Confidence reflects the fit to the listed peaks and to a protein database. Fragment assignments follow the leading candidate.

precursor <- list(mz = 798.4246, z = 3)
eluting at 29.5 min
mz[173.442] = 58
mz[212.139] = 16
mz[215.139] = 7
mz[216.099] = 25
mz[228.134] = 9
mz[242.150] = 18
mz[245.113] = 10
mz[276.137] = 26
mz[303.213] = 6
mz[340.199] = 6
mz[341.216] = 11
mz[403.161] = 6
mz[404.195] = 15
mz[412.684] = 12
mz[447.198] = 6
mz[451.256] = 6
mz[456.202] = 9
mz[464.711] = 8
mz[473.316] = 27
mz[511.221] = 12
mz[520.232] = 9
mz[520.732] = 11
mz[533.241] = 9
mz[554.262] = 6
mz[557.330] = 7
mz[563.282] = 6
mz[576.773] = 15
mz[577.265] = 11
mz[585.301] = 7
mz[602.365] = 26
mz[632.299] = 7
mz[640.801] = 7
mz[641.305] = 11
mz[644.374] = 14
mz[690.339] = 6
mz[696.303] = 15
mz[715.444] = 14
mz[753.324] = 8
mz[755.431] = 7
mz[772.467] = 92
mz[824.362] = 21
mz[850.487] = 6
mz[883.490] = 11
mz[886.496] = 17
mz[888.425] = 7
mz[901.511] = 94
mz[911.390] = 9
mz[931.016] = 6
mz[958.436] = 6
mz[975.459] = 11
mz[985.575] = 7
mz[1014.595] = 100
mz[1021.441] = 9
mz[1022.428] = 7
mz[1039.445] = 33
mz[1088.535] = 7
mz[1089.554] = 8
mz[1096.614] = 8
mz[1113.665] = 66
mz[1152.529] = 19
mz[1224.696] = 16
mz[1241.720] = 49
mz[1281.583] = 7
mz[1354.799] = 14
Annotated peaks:
303.213 y2
473.316 y4
602.365 y5
715.444 y6
772.467 y7
901.511 y8
451.256 y8 2+
1014.595 y9
1113.665 y10
557.330 y10 2+
1241.720 y11
1354.799 y12
931.016 y17 2+
276.137 b2
404.195 b3
533.241 b4
696.303 b5
753.324 b6
824.362 b7
412.684 b7 2+
911.390 b8
456.202 b8 2+
1039.445 b9
520.232 b9 2+
1152.529 b10
576.773 b10 2+
640.801 b11 2+
690.339 b12 2+
755.431 y7-NH3
883.490 y8-H2O
1224.696 y11-NH3
212.139 b2-CH4SO
340.199 b3-CH4SO
447.198 b8-H2O 2+
975.459 b9-CH4SO
1021.441 b9-H2O
1022.428 b9-NH3
511.221 b9-H2O 2+
1088.535 b10-CH4SO
632.299 b11-NH3 2+
216.099 int(SQ)
228.134 int(QV)
242.150 int(QI)
341.216 int(IQV)
520.732 b9 2+ isotope
Best candidate: M(+15.99)KQEYGASQIQVLEGLEAVRK, very high, 99%
Modified residues: oxidation on M1; Calculated mass: 2392.2420 Da; Precursor mass error: +4.1 ppm; Intensity explained: 81%; From protein: DNA gyrase subunit B (gyrB, Q18C89); Position in protein: 1-21; Measured neutral mass: 2392.252 Da; Residues the ladder does not order: M1-K2, A18-V19, R20-K21

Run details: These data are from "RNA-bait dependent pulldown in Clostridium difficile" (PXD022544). The sample material stems from Clostridioides difficile 630. The sample: strain: 630; material: cell lysate; extract: RNA-bait pull-down eluate (streptavidin beads). The sample was digested using trypsin. The measurements used Orbitrap Fusion as the mass spectrometer and HCD for fragmentation.